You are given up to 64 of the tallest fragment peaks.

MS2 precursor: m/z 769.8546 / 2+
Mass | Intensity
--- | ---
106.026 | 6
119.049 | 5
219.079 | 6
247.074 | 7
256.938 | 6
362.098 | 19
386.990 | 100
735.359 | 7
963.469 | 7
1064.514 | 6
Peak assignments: [(219.079, "a2"), (247.074, "b2"), (362.098, "b3"), (735.359, "y6"), (963.469, "y8"), (1064.514, "y9")]
Possible identities:
1. DMDLTDILQMMGR: 90%
Modified residues: none; Elemental formula: C62H107N17O22S3; Monoisotopic mass: 1537.6939 Da; Precursor mass error: +0.5 ppm; Share of listed intensity explained: 30%; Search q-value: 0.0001; From protein: RQC trigger complex helicase SLH1 (SLH1, P53327); Order taken from the database: D1-M2, D6-I7, L8-R13

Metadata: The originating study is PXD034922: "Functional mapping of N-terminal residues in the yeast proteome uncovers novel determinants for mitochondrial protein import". The sample was prepared from Saccharomyces cerevisiae. Experimental condition: strain: BY4741; material: cells; genotype: ARD1-protein A tagged; treatment: bait Ard1p (NatA); extract: IgG affinity purification of translating ribosomes (sel-TRAP). Proteins were digested with trypsin. Note that the data were acquired on Q Exactive with HCD fragmentation.